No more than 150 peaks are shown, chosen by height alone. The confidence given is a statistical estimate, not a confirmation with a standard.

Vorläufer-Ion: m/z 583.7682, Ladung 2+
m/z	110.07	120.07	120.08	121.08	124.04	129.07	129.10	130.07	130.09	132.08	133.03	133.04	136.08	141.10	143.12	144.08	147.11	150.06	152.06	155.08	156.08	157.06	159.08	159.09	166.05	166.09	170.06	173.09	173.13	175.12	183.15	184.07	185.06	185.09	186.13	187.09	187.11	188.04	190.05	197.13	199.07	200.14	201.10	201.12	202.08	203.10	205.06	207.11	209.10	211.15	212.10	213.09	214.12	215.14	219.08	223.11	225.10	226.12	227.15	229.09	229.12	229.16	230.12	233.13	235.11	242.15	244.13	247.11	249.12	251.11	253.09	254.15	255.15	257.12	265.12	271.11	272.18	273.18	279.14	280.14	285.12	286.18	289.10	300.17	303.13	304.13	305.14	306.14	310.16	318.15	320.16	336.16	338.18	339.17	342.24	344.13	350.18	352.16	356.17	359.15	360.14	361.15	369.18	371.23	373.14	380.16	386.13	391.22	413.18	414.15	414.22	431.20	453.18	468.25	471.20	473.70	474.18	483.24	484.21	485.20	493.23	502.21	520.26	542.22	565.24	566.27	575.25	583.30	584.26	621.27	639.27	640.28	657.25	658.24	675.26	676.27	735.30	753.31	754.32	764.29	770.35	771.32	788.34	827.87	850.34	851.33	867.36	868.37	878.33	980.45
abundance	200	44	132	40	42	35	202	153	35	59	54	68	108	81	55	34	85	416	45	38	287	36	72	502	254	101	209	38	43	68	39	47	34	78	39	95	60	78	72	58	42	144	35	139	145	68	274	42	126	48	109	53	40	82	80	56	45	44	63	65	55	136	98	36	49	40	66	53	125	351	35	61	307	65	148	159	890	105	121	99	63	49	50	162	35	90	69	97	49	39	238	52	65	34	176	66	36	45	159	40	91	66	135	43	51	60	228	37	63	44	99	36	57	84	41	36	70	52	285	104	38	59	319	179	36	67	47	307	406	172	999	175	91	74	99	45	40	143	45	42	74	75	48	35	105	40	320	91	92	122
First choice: WINNPGVDDH [0.99]
Modified residues: none
Chemical formula: C51H71N15O17
Calculated monoisotopic mass: 1165.5152 Da
Precursor error: +5.7 ppm
Bond coverage: 8 of 9
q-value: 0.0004
Protein: Vinculin (vcla, B3DI32)
Taxon: Danio rerio
Termini: one end was not made by the enzyme
Fragment ions: imm. H at 110.07, y1 at 156.08, imm. W at 159.09, y2-H2O at 253.09, PGV internal at 254.15, y2 at 271.11, a2 at 272.18, a2 13C at 273.18, b2 at 300.17, PGVD internal at 369.18, y3 at 386.13, b3 at 414.22, PGVDD internal at 484.21, y5 at 542.22, precursor-NH3^2 at 575.25, y6-H2O at 621.27, y6 at 639.27, y6 13C at 640.28, y7-H2O at 735.30, y7 at 753.31, y7 13C at 754.32, y8-NH3 at 850.34, y8 at 867.36, y8 13C at 868.37, y9 at 980.45

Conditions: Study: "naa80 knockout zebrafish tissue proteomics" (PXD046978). In terms of species, the sample is from Danio rerio. Experimental condition: material: gut; genotype: wild type. The protease here was trypsin. Note that the data were acquired on Orbitrap Exploris 480 with HCD fragmentation.